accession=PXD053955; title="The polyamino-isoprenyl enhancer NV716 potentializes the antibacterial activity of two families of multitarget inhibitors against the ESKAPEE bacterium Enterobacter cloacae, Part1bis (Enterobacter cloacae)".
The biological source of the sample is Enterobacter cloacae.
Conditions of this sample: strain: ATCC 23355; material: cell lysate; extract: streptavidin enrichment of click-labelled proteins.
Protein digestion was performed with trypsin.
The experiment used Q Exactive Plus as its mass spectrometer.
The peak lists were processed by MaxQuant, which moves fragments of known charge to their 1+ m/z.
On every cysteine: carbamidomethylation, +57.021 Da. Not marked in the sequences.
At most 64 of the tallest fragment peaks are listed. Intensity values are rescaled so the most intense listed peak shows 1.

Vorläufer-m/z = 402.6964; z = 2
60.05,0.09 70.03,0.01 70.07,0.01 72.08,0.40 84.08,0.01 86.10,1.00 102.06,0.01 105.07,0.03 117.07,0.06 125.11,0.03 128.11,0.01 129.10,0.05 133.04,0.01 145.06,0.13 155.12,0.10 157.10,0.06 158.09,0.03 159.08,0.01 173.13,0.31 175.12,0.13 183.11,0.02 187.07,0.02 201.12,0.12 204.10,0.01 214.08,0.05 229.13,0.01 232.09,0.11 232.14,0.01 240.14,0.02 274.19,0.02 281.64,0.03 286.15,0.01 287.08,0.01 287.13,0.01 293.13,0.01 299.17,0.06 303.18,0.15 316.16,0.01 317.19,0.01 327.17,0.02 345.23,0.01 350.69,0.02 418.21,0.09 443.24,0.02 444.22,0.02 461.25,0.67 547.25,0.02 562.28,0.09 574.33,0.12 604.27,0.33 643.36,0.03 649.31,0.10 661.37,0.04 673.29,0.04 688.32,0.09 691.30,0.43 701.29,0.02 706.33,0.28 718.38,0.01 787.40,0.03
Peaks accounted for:
mz,ion
175.12,y1 +R
232.14,y2 +G
303.18,y3 +A
418.21,y4 +D
547.25,y5 +E
604.27,y6 +G
691.30,y7 +S
201.12,b2 +LS
158.09,y1-NH3
286.15,y3-NH3
673.29,y7-H2O
183.11,b2-H2O
240.14,b3-H2O
173.13,a2
117.07,int SG-CO
145.06,int SG
159.08,int GE-CO
187.07,int GE
60.05,imm. S
86.10,imm. L/I
102.06,imm. E
Interpretation: LSGEDAGR
Estimated probability: 99%
Modifications: none
Precursor mass error: +1.1 ppm
Explained intensity: 53%
Observed mass: 803.378 Da